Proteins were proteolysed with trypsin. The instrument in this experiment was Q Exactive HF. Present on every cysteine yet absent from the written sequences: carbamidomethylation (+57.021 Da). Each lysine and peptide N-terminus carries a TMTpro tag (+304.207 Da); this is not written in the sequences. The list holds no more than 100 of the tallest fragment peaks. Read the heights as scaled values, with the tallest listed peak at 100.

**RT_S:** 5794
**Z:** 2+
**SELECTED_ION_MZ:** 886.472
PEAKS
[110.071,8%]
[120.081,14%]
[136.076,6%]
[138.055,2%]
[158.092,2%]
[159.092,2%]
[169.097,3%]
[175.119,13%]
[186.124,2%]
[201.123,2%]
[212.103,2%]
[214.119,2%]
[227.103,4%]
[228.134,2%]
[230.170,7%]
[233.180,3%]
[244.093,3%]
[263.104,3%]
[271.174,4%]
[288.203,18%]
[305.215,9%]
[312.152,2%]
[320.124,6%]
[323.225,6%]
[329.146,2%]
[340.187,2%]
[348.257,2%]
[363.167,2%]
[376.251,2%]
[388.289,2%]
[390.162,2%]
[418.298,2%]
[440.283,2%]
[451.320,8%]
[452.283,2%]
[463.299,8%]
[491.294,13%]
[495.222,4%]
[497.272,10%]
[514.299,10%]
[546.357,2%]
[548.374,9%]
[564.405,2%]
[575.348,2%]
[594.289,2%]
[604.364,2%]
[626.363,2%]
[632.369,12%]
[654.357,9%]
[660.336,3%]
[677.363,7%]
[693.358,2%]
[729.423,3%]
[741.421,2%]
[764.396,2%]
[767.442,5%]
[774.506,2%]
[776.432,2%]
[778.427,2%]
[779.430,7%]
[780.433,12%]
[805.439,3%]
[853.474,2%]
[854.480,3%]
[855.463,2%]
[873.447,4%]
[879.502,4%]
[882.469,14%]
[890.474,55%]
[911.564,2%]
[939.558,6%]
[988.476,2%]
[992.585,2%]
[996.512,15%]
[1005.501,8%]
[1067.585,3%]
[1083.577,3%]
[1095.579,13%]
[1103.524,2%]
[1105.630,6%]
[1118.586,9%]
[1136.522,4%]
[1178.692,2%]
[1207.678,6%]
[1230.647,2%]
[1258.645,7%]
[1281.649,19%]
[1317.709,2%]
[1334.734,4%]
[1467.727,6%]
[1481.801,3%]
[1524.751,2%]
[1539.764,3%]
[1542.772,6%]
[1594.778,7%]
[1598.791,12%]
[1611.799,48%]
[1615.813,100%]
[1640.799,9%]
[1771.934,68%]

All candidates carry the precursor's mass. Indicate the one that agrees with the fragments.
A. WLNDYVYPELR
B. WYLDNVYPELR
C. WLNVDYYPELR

The answer is WYLDNVYPELR, option B. In terms of matched b and y ions, the counts are 10 for A, 16 for B and 8 for C.

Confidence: very strong
Labelled peaks: 136.076 imm. Y, 158.092 y1-17, 159.092 imm. W, 175.119 y1, 271.174 y2-17, 288.203 y2, 305.215 tag ion, 329.146 internal DNV, 340.187 internal PEL, 463.299 a1, 491.294 b1, 497.272 y4-17, 514.299 y4, 626.363 a2, 654.357 b2, 660.336 y5-17, 677.363 y5, 767.442 b3, 776.432 y6, 854.480 a4, 873.447 y7-17, 882.469 b4, 890.474 y7, 988.476 y8-17, 996.512 b5, 1005.501 y8, 1067.585 a6, 1095.579 b6, 1118.586 y9, 1230.647 a7, 1258.645 b7, 1281.649 y10, 1771.934 parent